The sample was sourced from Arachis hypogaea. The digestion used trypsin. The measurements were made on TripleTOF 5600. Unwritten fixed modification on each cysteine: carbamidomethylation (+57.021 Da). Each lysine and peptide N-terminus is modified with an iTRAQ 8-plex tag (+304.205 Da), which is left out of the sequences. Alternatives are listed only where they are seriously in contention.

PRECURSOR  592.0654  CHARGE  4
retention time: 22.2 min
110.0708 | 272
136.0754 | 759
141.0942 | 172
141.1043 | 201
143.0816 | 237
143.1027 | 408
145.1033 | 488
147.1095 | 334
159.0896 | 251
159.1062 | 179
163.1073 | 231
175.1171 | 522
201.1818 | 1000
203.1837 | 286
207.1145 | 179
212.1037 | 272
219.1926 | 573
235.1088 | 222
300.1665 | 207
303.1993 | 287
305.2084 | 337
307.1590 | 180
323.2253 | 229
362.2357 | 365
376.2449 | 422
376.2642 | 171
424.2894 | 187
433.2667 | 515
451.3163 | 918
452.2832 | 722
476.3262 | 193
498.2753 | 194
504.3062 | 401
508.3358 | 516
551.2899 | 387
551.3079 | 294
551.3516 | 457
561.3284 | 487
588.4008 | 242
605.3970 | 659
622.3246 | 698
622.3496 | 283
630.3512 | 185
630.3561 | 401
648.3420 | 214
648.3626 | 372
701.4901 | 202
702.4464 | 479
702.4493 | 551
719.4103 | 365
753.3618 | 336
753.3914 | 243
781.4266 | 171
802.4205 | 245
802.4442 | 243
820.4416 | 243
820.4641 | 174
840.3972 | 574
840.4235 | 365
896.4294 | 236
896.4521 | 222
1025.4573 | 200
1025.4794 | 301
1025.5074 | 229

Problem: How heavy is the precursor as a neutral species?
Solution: The expression (m/z − 1.00728) × 4 evaluates to 2364.232 Da.

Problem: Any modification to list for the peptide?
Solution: No reportable modification.

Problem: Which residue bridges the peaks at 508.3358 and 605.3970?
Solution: They sit 97.0612 apart, and that matches proline (P) (residue mass 97.0528).

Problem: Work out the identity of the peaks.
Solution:
y1: 451.3163
y2: 508.3358
y3: 605.3970
y3^2: 303.1993
y4: 702.4464
b1: 452.2832
b2: 551.3516
b5: 896.4294
b6: 1025.4794
b3-18: 648.3626
a1: 424.2894

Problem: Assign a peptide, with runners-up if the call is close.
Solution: FVDDDEPNTGGVIPPGK (0.99)

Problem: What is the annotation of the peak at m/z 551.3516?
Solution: m/z 551.3516 corresponds to b2, i.e. the first 2 residues (FV), charge 1+.

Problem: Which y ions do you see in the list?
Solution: y1, y2, y3 and y4.

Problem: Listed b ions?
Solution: b1, b2, b5 and b6.